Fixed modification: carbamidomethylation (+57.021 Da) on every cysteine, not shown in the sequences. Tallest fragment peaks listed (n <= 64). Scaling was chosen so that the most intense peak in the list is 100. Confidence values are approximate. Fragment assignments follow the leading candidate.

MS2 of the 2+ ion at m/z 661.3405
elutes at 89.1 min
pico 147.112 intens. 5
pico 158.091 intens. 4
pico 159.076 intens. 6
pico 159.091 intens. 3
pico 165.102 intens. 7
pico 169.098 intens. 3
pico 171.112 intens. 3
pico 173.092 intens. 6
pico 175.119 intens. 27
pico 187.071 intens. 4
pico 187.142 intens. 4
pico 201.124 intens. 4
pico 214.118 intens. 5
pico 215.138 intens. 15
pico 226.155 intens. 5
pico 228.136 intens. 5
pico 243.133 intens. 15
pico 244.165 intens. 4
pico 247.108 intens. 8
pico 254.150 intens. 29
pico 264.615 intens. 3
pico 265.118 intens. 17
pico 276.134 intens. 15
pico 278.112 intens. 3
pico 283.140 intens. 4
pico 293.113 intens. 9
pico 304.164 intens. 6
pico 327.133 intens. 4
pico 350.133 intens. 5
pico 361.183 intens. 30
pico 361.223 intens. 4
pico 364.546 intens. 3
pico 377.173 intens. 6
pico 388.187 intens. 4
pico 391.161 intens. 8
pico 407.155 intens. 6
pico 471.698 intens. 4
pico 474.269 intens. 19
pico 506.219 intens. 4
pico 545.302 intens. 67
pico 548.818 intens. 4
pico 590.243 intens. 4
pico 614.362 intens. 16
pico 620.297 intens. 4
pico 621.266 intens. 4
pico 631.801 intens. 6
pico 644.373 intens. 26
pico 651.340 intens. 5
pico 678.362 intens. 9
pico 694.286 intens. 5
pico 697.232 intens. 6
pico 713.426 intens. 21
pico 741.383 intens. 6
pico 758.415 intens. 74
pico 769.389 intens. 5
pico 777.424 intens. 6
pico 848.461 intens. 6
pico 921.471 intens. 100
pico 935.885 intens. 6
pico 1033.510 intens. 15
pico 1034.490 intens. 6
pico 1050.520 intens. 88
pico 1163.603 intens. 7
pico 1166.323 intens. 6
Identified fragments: y(1)-NH3 at 158.091, b(2) at 159.076, internal VA at 171.112, y(1) at 175.119, internal GE at 187.071, internal TI-CO at 187.142, internal NV at 214.118, internal TI at 215.138, internal IE at 243.133, a(3) at 244.165, b(3)-H2O at 254.150, internal EY-CO at 265.118, internal YN at 278.112, internal EY at 293.113, y(2) at 304.164, y(3) at 361.183, internal EYN at 407.155, y(4) at 474.269, y(5) at 545.302, y(6) at 644.373, y(7)-NH3 at 741.383, y(7) at 758.415, y(8) at 921.471, y(9) at 1050.520, y(10) at 1163.603
Proposed peptide: GTIEYNVALGER - 99%
Modified residues: none
Precursor error: -0.7 ppm
Share of listed intensity explained: 70%
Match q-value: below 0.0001
From protein: Peptidoglycan-associated lipoprotein (pal, A0A1Z3NBG7)
Taxon: Bdellovibrio bacteriovorus

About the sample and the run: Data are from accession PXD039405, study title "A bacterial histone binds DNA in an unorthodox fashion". Sample details: organism: Bdellovibrio bacteriovorus; material: cells; extract: whole cell extract; method: Q Exactive, HCD, 120 min gradient. Proteins were digested with trypsin. The technique used to fragment the peptides was HCD.